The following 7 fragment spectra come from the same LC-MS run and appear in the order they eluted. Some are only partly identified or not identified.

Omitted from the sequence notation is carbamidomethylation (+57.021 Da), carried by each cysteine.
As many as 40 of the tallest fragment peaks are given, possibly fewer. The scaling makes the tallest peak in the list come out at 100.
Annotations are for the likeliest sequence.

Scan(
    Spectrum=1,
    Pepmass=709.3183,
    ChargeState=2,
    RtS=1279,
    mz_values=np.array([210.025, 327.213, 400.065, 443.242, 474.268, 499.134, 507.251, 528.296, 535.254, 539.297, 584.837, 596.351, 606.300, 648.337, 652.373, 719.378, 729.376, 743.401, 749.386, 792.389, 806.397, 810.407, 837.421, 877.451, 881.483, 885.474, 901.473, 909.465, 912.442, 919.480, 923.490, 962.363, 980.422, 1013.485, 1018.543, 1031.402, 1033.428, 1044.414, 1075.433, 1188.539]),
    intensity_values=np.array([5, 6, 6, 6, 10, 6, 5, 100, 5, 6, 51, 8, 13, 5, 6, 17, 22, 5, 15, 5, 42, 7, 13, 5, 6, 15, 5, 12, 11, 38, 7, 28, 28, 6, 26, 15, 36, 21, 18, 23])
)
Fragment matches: 535.254: y4, 648.337: y5, 749.386: y6, 912.442: y7, 507.251: y8^2
Top hit: EQM(ox)TYTIDCLK
Confidence in the match: good
Share of listed intensity explained: 6%
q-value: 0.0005
Residues whose order the peaks leave open: E1-M3, D8-K11

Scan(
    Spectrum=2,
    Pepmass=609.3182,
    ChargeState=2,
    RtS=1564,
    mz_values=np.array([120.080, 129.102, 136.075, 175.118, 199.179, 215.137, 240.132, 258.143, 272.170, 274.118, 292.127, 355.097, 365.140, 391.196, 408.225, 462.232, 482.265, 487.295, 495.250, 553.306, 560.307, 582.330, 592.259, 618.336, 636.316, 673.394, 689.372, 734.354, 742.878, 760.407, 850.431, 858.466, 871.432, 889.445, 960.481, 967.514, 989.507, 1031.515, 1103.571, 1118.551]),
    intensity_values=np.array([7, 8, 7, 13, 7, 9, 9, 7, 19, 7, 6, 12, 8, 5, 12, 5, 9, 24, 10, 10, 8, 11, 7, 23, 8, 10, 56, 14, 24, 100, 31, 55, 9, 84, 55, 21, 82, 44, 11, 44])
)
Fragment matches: 175.118: y1, 487.295: y5, 618.336: y6, 689.372: y7, 760.407: y8, 889.445: y9, 960.481: y10, 1031.515: y11, 1118.551: y12, 258.143: b3, 871.432: y9-18, 240.132: b3-18, 274.118: internal AAM
Top hit: VSAAEAAMGAALR
Confidence in the match: firm
Share of listed intensity explained: 53%
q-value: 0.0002
Residues whose order the peaks leave open: G9-L12

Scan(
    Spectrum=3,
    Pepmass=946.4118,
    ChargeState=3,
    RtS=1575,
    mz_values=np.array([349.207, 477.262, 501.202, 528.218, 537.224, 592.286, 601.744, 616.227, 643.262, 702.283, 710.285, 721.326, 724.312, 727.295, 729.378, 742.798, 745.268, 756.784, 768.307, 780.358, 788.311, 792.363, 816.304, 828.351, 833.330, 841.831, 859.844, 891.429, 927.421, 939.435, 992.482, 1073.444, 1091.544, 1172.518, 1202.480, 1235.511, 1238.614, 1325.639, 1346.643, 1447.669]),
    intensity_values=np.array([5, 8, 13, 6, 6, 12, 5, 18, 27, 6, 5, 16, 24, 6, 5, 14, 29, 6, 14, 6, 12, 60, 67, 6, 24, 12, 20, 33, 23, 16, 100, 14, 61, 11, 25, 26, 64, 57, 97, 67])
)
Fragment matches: 349.207: y3, 477.262: y4, 592.286: y5, 721.326: y6, 792.363: y7, 891.429: y8, 992.482: y9, 1091.544: y10, 1238.614: y11, 1325.639: y12, 501.202: b4, 616.227: b5, 745.268: b6, 816.304: b7, 1073.444: b9, 537.224: b9^2, 1202.480: b10, 601.744: b10^2, 756.784: b12^2, 528.218: b9-18^2, 788.311: a7
Top hit: RNDDDEAKEEM(ox)YSFVTVAEDQTTK
Confidence in the match: firm
Share of listed intensity explained: 60%
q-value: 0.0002
Residues whose order the peaks leave open: R1-D4, K8-E9, M11-Y12, T22-K24

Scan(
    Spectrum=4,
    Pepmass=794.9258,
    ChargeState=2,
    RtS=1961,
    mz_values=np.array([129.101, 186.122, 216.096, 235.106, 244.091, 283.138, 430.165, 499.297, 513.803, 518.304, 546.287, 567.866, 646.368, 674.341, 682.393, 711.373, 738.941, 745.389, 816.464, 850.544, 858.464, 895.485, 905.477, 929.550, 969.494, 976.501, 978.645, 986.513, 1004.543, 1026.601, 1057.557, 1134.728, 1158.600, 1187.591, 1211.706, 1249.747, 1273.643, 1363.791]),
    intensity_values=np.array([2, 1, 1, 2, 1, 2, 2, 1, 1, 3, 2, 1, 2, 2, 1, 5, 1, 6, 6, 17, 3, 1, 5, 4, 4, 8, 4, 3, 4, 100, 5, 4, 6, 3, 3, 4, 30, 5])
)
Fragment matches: 518.304: y4, 646.368: y5, 816.464: y7, 929.550: y8, 1026.601: y9, 513.803: y9^2, 1211.706: y11, 235.106: a2, 186.122: internal GK
Top hit: DFDGKPLAVQPFVR
Confidence in the match: good
Share of listed intensity explained: 48%
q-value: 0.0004
Residues whose order the peaks leave open: D1-D3, G4-K5, A8-V9, P11-R14

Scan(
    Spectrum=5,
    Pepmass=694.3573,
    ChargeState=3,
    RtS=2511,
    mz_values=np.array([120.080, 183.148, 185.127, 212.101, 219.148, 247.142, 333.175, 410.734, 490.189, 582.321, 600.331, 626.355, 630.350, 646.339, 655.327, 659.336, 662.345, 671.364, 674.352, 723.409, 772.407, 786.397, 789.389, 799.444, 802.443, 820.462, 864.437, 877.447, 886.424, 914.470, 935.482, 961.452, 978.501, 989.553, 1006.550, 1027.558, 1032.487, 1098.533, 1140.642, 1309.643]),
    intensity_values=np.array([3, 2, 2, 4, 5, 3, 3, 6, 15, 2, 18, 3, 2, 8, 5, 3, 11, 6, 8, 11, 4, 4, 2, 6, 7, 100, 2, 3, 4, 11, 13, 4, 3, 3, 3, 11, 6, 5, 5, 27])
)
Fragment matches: 626.355: y6, 723.409: y7, 820.462: y8, 410.734: y8^2, 935.482: y9, 1309.643: y12, 655.327: y12^2, 247.142: b2, 659.336: b6, 802.443: y8-18, 219.148: a2, 185.127: internal LA, 212.101: internal PN, 490.189: internal PNYD, 120.080: F immonium
Top hit: VFSLDPIPNYDPPTLAGHK
Confidence in the match: good
Share of listed intensity explained: 60%
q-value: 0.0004
Residues whose order the peaks leave open: V1-F2, S3-P6, P8-Y10, T14-K19

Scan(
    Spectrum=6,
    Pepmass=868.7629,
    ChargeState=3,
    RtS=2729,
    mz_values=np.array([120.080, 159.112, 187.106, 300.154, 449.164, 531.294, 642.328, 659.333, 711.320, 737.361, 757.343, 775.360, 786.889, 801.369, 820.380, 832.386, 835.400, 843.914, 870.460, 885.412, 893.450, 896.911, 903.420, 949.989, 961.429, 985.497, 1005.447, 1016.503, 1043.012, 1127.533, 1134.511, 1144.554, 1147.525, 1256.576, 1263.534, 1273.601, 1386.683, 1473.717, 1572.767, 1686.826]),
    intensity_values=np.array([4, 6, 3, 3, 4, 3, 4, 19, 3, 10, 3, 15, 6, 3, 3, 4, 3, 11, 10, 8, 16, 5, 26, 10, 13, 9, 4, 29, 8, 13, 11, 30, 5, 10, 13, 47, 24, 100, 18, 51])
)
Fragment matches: 531.294: y4, 775.360: y6, 903.420: y7, 1016.503: y8, 1144.554: y9, 1273.601: y10, 1386.683: y11, 1473.717: y12, 737.361: y12^2, 1572.767: y13, 786.889: y13^2, 1686.826: y14, 843.914: y14^2, 893.450: y15^2, 949.989: y16^2, 1043.012: y18^2, 187.106: b2, 642.328: y5-18, 757.343: y6-18, 885.412: y7-18, 1127.533: y9-17, 1256.576: y10-17, 835.400: y14-17^2, 801.369: b8-18, 159.112: a2, 300.154: internal DAL, 449.164: internal FGED, 120.080: F immonium
Top hit: SVFGEDALVNVSLEQLQDENNKR
Confidence in the match: firm
Share of listed intensity explained: 82%
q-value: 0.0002
Residues whose order the peaks leave open: S1-V2, F3-E5, D6-A7, D18-E19, N20-R23

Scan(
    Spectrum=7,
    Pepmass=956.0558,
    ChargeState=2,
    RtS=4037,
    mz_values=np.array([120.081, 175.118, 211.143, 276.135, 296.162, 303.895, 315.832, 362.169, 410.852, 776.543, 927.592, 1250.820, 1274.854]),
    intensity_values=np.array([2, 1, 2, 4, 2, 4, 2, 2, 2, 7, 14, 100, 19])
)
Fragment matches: 175.118: y1, 927.592: y9, 1250.820: y12, 276.135: b2, 211.143: internal PL, 120.081: F immonium
Top hit: FQAGEQPLLASLLGVVLR
Confidence in the match: tentative

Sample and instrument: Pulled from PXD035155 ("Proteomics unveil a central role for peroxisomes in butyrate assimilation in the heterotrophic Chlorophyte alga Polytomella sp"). Organism of origin: Polytomella sp. SAG 198.80. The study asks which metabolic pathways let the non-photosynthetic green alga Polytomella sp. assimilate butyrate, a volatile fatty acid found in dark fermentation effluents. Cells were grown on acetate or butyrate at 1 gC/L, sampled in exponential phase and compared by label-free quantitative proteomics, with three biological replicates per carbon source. Sample conditions: strain: SAG 198.80; material: cells; medium: HAP medium with acetate (1 gC/L); time: exponential growth phase. Protein cleavage by trypsin. MS instrument: Q Exactive HF.